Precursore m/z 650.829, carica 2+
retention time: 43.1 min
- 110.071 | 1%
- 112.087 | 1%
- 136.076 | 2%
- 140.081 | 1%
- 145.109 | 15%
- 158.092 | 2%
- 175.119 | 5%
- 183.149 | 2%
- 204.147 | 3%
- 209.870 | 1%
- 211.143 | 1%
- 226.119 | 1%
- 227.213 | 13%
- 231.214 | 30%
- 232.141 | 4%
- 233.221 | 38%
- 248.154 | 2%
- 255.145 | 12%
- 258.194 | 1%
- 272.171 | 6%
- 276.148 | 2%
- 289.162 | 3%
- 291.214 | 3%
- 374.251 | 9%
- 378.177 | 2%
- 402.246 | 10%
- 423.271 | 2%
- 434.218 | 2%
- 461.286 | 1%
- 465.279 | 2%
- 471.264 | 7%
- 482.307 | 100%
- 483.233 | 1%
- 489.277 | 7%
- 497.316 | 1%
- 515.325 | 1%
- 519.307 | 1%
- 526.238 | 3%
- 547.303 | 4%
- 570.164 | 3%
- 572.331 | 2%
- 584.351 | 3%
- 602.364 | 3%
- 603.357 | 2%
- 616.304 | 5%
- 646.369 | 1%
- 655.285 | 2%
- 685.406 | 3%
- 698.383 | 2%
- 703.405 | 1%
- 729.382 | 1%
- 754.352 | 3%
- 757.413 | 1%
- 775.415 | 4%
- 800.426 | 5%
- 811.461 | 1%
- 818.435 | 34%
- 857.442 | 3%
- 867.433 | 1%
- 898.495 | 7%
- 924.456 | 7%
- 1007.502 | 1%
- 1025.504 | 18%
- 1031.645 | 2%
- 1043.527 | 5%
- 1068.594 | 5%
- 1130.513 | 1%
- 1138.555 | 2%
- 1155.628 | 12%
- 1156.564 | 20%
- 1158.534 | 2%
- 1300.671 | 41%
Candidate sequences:
  (itraq4)-MTGLVEMYGR [90%]
Mods: an iTRAQ 4-plex tag on the N-terminus
Share of listed intensity explained: 16%
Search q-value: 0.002
Precursor neutral mass: 1299.643 Da
Specificity: one end was not made by the enzyme
Residues whose order the peaks leave open: M7-Y8
Ion assignments: 175.119 y1 | 232.141 y2 | 526.238 y4 | 655.285 y5 | 754.352 y6 | 867.433 y7 | 924.456 y8 | 1025.504 y9 | 276.148 b1 | 434.218 b3 | 547.303 b4 | 646.369 b5 | 775.415 b6 | 158.092 y1-NH3 | 378.177 y3-NH3 | 1007.502 y9-H2O | 757.413 b6-H2O | 248.154 a1 | 519.307 a4 | 112.087 immonium R-NH3 | 136.076 immonium Y | 145.109 intact tag

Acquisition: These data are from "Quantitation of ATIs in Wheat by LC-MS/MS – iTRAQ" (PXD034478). Species listed for the study: Triticum aestivum and Triticum turgidum subsp. durum. Sample conditions: material: wholemeal flour (grain); extract: total extractable protein (50% 1-propanol, Tris-HCl, DTT), tryptic peptides; itraq mix: control cultivar (114, 116) and ATI-silenced line (115, 117). Enzymatic digestion was performed using trypsin. Run on Q Exactive HF.